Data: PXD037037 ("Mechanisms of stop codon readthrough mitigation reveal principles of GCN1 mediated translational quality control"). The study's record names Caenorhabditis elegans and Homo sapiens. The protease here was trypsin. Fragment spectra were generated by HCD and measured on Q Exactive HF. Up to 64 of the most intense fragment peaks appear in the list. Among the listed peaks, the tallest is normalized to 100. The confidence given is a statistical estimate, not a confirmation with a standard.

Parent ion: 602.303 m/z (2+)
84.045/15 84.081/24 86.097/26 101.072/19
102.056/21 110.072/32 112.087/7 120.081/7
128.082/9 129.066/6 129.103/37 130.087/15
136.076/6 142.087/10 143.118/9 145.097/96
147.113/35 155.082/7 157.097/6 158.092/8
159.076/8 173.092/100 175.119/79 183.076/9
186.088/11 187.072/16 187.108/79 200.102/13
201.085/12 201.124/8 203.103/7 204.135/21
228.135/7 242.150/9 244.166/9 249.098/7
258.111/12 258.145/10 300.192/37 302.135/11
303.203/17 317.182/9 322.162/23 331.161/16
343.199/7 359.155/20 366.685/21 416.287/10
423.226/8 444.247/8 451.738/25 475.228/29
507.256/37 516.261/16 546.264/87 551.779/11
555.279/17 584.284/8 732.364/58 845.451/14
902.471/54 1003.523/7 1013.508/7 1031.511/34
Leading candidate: TAEGLK[Carboxymethyl]ANADR
Confidence: 75%
Marked peaks:
84.045/15(immonium E-H2O) 84.081/24(n/a) 86.097/26(immonium L/I) 101.072/19(n/a)
102.056/21(immonium E) 110.072/32(n/a) 112.087/7(immonium R-NH3) 120.081/7(n/a)
128.082/9(n/a) 129.066/6(n/a) 129.103/37(n/a) 130.087/15(n/a)
136.076/6(n/a) 142.087/10(n/a) 143.118/9(n/a) 145.097/96(a2)
147.113/35(n/a) 155.082/7(b2-H2O) 157.097/6(n/a) 158.092/8(y1-NH3)
159.076/8(int(EG-CO)) 173.092/100(b2) 175.119/79(y1) 183.076/9(int(AE-H2O))
186.088/11(int(AN)) 187.072/16(int(EG)) 187.108/79(n/a) 200.102/13(n/a)
201.085/12(int(AE)) 201.124/8(n/a) 203.103/7(n/a) 204.135/21(n/a)
228.135/7(n/a) 242.150/9(n/a) 244.166/9(n/a) 249.098/7(n/a)
258.111/12(int(AEG)) 258.145/10(int(K[Carboxymethyl]A)) 300.192/37(int(LK[Carboxymethyl])) 302.135/11(b3)
303.203/17(n/a) 317.182/9(n/a) 322.162/23(n/a) 331.161/16(a4)
343.199/7(n/a) 359.155/20(b4) 366.685/21(y6 2+) 416.287/10(n/a)
423.226/8(y7 2+) 444.247/8(n/a) 451.738/25(y8 2+) 475.228/29(y4)
507.256/37(y9-H2O 2+) 516.261/16(y9 2+) 546.264/87(y5) 551.779/11(y10 2+)
555.279/17(n/a) 584.284/8(n/a) 732.364/58(y6) 845.451/14(y7)
902.471/54(y8) 1003.523/7(n/a) 1013.508/7(y9-H2O) 1031.511/34(y9)